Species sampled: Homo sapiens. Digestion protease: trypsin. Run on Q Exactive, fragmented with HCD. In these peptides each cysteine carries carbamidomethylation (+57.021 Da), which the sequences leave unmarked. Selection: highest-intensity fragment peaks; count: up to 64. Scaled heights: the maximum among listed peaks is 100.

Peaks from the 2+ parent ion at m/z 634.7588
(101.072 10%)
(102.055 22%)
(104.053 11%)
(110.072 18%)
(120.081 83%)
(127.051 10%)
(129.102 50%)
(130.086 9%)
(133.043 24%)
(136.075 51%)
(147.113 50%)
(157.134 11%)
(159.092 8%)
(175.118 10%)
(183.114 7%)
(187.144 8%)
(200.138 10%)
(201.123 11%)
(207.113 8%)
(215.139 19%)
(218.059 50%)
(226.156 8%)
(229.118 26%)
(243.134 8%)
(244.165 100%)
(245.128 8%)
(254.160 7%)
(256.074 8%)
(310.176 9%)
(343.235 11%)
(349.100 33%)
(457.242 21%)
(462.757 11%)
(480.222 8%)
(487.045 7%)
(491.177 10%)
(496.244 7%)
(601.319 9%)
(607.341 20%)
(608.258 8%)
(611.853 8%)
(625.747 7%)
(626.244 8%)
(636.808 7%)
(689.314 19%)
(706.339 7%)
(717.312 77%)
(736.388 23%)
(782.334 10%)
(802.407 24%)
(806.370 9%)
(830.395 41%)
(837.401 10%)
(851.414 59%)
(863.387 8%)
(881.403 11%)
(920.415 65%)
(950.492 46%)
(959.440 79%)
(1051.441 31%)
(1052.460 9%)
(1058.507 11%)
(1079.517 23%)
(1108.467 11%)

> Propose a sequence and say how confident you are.
#1 CGMGGFSDFYK (prob. 0.99)

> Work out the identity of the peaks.
* 104.05 = imm M
* 120.08 = imm F
* 129.10 = y1-H2O
* 130.09 = y1-NH3
* 133.04 = a1
* 136.08 = imm Y
* 147.11 = y1
* 218.06 = b2
* 310.18 = y2
* 349.10 = b3
* 457.24 = y3
* 625.75 = prec-H2O^2
* 626.24 = prec-NH3^2
* 806.37 = y6
* 863.39 = y7
* 920.42 = y8
* 1051.44 = y9
* 1108.47 = y10

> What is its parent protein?
UPF0764 protein C16orf89 (C16orf89, Q6UX73), residues 258 to 268.

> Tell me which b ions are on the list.
b2 and b3.

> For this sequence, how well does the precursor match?
The theoretical m/z is 634.7574, which gives an error of +2.3 ppm.

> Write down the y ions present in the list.
y1, y2, y3, y6, y7, y8, y9 and y10.